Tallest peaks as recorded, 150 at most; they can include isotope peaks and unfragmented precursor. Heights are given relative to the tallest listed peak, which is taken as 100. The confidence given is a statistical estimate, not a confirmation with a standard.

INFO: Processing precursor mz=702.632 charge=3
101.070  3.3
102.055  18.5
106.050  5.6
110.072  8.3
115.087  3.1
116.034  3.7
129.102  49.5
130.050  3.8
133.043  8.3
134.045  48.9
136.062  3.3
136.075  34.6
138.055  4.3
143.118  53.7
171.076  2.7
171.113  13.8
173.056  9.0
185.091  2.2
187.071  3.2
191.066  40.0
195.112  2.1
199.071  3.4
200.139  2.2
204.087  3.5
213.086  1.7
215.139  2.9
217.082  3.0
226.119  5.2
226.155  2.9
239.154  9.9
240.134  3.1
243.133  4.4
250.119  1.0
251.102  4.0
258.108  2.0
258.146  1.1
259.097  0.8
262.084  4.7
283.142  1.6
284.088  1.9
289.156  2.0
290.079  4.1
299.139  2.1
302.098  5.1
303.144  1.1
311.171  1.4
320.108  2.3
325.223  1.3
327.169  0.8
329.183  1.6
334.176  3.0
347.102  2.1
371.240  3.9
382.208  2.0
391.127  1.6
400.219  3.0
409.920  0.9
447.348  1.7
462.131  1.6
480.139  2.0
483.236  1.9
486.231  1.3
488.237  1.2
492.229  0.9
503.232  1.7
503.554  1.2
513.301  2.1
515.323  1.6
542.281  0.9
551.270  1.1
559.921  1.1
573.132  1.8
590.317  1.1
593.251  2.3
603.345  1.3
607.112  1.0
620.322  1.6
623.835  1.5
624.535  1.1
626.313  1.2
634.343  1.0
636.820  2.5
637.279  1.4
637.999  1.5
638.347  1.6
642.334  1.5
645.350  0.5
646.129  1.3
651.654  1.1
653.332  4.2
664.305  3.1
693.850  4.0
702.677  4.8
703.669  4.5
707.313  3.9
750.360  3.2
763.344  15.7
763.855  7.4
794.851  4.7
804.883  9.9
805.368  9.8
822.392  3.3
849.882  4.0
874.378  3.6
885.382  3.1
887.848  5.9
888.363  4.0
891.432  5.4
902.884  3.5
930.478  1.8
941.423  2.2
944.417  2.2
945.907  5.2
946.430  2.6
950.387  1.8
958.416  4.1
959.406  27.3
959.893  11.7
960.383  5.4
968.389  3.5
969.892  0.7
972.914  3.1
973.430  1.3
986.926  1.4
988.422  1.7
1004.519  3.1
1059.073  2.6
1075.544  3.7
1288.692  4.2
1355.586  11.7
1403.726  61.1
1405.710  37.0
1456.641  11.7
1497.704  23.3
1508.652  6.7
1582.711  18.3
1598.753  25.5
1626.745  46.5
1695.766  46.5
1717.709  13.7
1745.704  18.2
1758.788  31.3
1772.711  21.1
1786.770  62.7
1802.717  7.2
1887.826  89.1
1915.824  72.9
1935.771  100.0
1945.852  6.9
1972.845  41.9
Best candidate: GIYYRC(cam)PC(cam)ERGLTC(cam)EGD (confidence 99%)
Modified residues: carbamidomethylation on C6, carbamidomethylation on C8 and carbamidomethylation on C14
Chemical formula: C86H132N26O30S3
Matched intensity: 56%
Bonds covered: 8 of 16
Precursor neutral mass: 2104.874 Da
Fragment ions:
  1935.771 y15
  1887.826 a15
  1915.824 b15
  1786.770 b14
  143.118 a2
  134.045 y1
  1626.745 b13
  1972.845 b16
  191.066 y2
  136.075 Imm-Y
  1758.788 a14
  1598.753 a13
  1772.711 y14
  102.055 Imm-E
  171.113 b2
  1355.586 b10
  805.368 b13-17^2
  173.056 y2-18
  133.043 Imm-C(cam)
  302.098 y3-18
  262.084 int. TC(cam)
  653.332 b5
  290.079 int. C(cam)E
  958.416 b15^2
  116.034 y1-18
  968.389 y15^2
  187.071 int. EG
  885.382 b14-17^2
  334.176 b3
  215.139 int. LT
  320.108 y3
  347.102 int. C(cam)EG
  480.139 y4
  483.236 int. YYR
  462.131 y4-18
  391.127 int. TC(cam)E
  986.926 b16^2
  327.169 b5^2

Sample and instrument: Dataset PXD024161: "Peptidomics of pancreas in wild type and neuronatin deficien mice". Biological source: Mus musculus. Recorded for this sample: material: pancreas; extract: peptides, guanidine HCl extraction and solid phase extraction, reduced and alkylated. Peptides analyzed as is, no protease digest. Instrument of acquisition: Q Exactive.